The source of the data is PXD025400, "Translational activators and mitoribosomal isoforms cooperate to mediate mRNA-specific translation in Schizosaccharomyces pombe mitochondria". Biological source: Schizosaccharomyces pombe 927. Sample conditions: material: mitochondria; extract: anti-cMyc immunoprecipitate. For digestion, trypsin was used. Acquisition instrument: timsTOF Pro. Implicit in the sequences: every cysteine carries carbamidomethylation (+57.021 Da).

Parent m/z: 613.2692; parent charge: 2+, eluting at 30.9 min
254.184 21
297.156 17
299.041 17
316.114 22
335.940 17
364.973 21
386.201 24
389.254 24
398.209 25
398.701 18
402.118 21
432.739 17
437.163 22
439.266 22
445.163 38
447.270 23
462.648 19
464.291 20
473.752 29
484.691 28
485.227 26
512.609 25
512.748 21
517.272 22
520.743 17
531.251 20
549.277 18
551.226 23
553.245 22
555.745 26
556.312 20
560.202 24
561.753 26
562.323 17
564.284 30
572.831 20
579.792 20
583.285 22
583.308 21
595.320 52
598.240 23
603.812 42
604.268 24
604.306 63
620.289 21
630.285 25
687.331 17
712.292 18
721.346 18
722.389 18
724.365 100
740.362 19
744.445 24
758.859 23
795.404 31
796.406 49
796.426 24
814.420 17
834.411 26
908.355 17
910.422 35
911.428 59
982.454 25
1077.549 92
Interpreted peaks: 595.320 -> y4, 724.365 -> y5 +E, 795.404 -> y6 +A, 398.209 -> y6^2, 910.422 -> y7 +D, 316.114 -> b3 +DAE, 604.268 -> prec-H2O^2
Hits:
1) DAEDAEEKYR [probable]
PTMs: none
Formula: C50H76N14O22
Mass error: -1.6 ppm
Order taken from the database: D1-E3, E7-R10